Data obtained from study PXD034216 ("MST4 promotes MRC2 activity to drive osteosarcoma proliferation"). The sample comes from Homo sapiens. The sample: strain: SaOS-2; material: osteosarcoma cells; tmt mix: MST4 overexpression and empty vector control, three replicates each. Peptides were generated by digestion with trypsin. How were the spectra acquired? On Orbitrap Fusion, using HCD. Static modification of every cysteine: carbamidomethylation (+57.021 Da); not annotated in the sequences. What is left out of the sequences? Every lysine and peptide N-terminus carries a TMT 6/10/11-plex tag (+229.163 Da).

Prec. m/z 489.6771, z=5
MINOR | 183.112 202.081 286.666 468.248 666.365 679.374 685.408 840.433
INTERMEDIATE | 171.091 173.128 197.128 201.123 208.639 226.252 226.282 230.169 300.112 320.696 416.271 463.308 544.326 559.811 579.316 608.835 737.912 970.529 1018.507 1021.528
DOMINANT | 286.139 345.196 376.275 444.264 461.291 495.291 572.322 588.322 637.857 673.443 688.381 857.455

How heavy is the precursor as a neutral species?
In daltons, 2443.349, from (m/z − 1.00728) × 5.

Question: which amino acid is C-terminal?
Lysine, K.

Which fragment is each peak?
| m/z | ion |
|---|---|
| 376.275 | y1 +K |
| 463.308 | y2 +S |
| 673.443 | y4 +PL |
| 495.291 | y6^2 +CR |
| 559.811 | y7^2 +E |
| 588.322 | y8^2 +G |
| 637.857 | y9^2 +V |
| 688.381 | y10^2 +T |
| 737.912 | y11^2 +V |
| 345.196 | b1 +D |
| 444.264 | b2 +V |
| 572.322 | b3 +Q |
| 685.408 | b4 +I |
| 857.455 | b6 +GD |
| 970.529 | b7 +I |
| 579.316 | y8-18^2 |
| 679.374 | y10-18^2 |
| 840.433 | b6-17 |
| 416.271 | a2 |
| 544.326 | a3 |
| 173.128 | int(VT-28) |
| 183.112 | int(VT-18) |
| 201.123 | int(VT) |
| 286.139 | int(IGD) |
| 230.169 | whole tag |

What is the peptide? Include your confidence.
DVQIGDIVTVGECRPLSK (very high)

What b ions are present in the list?
b1, b2, b3, b4, b6 and b7.

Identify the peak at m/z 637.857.
mz=637.857; ion=y9^2; description=the last 9 residues (VGECRPLSK), charge 2+